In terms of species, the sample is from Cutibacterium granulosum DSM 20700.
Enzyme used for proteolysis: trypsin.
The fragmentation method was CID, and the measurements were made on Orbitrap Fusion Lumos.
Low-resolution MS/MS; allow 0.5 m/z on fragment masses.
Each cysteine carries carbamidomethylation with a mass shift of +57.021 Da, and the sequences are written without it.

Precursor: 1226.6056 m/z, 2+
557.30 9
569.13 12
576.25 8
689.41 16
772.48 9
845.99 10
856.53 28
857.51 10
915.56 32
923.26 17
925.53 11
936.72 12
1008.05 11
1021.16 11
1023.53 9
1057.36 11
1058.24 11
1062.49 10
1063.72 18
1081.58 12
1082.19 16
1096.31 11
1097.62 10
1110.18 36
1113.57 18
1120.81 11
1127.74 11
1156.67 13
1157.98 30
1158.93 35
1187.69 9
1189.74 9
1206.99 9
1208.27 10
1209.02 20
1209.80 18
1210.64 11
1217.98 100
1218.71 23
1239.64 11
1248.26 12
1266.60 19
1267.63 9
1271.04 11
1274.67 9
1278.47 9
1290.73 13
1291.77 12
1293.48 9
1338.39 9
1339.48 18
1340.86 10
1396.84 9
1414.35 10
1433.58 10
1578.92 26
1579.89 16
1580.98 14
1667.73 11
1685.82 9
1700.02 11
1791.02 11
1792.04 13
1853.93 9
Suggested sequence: HPGPWSPDQLAGFFPEIIGACR
Chance of being right: 90%
Precursor mass error: +7.0 ppm; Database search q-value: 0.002; Organism: Cutibacterium granulosum; Order taken from the database: P2-S6, P7-D8, Q9-A11, G12-F13, P15-E16, I18-R22
Labelled peaks:
| m/z | ion |
|---|---|
| 557.30 | b5-H2O |
| 576.25 | y5 |
| 689.41 | y6 |
| 856.53 | b8-H2O |
| 857.51 | b8-H2O 13C |
| 915.56 | y8 |
| 1062.49 | y9 |
| 1097.62 | b10-H2O |
| 1157.98 | y21^2 |
| 1217.98 | precursor-H2O^2 |
| 1266.60 | y11 |
| 1267.63 | y11 13C |
| 1578.92 | y14 |
| 1579.89 | y14 13C |
| 1791.02 | y16 |
| 1792.04 | y16 13C |